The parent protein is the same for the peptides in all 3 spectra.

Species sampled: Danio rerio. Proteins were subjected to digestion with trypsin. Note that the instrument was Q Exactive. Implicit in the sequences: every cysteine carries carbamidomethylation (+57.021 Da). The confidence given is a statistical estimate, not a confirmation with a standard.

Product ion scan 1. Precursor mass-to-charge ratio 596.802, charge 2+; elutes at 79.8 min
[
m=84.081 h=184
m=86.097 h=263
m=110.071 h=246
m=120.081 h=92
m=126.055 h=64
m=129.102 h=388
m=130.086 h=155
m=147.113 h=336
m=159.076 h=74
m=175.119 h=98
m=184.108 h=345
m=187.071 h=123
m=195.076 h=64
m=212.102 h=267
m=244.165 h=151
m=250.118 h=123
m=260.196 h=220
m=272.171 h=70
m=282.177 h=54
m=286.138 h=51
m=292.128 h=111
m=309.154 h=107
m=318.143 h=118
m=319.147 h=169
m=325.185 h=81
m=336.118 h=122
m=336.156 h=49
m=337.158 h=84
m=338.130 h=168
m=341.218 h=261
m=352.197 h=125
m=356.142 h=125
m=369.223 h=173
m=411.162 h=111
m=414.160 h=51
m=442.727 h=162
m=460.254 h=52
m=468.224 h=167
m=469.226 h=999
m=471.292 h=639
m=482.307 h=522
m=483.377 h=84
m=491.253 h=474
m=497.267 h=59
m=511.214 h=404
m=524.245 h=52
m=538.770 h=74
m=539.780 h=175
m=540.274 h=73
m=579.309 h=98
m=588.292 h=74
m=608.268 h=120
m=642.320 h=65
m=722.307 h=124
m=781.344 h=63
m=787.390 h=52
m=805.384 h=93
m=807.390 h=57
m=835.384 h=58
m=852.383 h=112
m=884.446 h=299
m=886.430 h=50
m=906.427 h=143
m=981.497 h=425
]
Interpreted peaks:
147.113,y(1)+
260.196,y(2)+
471.292,y(4)+
787.390,y(7)+
884.446,y(8)+
442.727,y(8)++
981.497,y(9)+
491.253,y(9)++
539.780,y(10)++
212.102,b(2)+
309.154,b(3)+
722.307,b(7)+
129.102,y(1)-H2O+
130.086,y(1)-NH3+
195.076,b(2)-NH3+
292.128,b(3)-NH3+
184.108,a(2)+
588.292,prec-NH3++
325.185,int. PNI
414.160,int. PNSD
511.214,int. PPNSD
608.268,int. PPPNSD
84.081,Imm-K-NH3
86.097,Imm-L/I
Peptide: NPPPNSDPNIK (very strong, 99%)

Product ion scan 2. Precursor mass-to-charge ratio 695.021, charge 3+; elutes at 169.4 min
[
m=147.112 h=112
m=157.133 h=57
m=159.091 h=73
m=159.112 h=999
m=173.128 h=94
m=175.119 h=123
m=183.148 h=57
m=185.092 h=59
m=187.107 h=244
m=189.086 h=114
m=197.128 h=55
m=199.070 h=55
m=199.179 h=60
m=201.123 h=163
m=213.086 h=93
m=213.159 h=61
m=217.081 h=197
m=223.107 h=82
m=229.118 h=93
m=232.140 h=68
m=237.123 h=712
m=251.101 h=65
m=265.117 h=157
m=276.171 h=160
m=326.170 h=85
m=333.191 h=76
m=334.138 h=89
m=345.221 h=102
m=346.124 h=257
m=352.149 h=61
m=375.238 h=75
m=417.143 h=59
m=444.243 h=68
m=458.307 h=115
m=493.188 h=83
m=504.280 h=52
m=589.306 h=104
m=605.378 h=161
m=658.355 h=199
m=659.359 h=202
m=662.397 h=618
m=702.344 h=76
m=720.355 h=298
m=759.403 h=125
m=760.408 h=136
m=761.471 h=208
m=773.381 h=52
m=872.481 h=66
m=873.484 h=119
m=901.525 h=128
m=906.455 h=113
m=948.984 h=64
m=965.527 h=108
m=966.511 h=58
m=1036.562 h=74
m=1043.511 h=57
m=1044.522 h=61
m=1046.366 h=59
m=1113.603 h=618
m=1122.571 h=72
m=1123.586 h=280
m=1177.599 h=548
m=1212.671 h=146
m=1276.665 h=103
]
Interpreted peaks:
175.119,y(1)+
232.140,y(2)+
345.221,y(3)+
458.307,y(4)+
605.378,y(5)+
662.397,y(6)+
761.471,y(7)+
965.527,y(9)+
1177.599,y(11)+
589.306,y(11)++
1276.665,y(12)+
948.984,y(17)++
187.107,b(2)+
906.455,b(8)+
901.525,y(9)-CH4SO+
1113.603,y(11)-CH4SO+
1212.671,y(12)-CH4SO+
159.112,a(2)+
346.124,int. SEE
375.238,int. FKV
417.143,int. PDGM[Oxidation]
493.188,int. SEEF
504.280,int. EFKV
Peptide: SVSEEFKVPDGM[Oxidation]VGFIIGR (very strong, 99%)
Further peaks fit a co-eluting peptide: TYSYLTPDLWK [z=2] - y(1)+ 147.112, b(2)+ 265.117, y(2)+ 333.191, b(3)+ 352.149, y(5)+ 658.355, y(6)+ 759.403, y(7)+ 872.481

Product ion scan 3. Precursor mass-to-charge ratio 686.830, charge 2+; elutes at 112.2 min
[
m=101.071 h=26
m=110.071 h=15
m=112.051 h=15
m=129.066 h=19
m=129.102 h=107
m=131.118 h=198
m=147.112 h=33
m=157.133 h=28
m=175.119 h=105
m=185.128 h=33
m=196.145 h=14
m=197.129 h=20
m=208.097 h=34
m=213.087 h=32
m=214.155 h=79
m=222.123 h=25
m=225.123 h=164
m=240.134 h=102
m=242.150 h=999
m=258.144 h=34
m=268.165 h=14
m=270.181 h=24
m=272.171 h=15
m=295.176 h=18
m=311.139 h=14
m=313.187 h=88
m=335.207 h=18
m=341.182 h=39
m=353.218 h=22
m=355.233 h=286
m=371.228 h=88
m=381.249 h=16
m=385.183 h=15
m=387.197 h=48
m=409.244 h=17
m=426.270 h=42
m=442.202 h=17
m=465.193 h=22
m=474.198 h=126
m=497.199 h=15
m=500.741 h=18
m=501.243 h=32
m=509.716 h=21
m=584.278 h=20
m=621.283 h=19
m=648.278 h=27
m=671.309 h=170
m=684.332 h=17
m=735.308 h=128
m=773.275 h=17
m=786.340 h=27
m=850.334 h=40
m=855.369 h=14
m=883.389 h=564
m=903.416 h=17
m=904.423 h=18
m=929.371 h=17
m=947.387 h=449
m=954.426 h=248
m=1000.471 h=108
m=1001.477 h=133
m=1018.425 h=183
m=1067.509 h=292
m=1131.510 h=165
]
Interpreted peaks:
175.119,y(1)+
387.197,y(3)+
648.278,y(6)+
735.308,y(7)+
850.334,y(8)+
947.387,y(9)+
474.198,y(9)++
1018.425,y(10)+
509.716,y(10)++
1131.510,y(11)+
242.150,b(2)+
355.233,b(3)+
426.270,b(4)+
584.278,y(6)-CH4SO+
671.309,y(7)-CH4SO+
786.340,y(8)-CH4SO+
883.389,y(9)-CH4SO+
929.371,y(9)-H2O+
465.193,y(9)-H2O++
954.426,y(10)-CH4SO+
1067.509,y(11)-CH4SO+
621.283,y(12)-H2O++
225.123,b(2)-NH3+
409.244,b(4)-NH3+
214.155,a(2)+
157.133,int. IA-CO
185.128,int. IA
213.087,int. PD
313.187,int. QIA
101.071,Imm-Q
Peptide: IQIAPDSGGM[Oxidation]PDR (very strong, 99%)

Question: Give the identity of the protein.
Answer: Far upstream element-binding protein 1 isoform X1 (fubp1, A0AB32TXQ2).

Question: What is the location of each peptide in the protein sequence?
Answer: SVSEEFKVPDGMVGFIIGR (89-107), IQIAPDSGGMPDR (123-135), NPPPNSDPNIK (413-423).

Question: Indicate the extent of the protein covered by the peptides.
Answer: Sequence coverage is 6% (43 of 670 residues).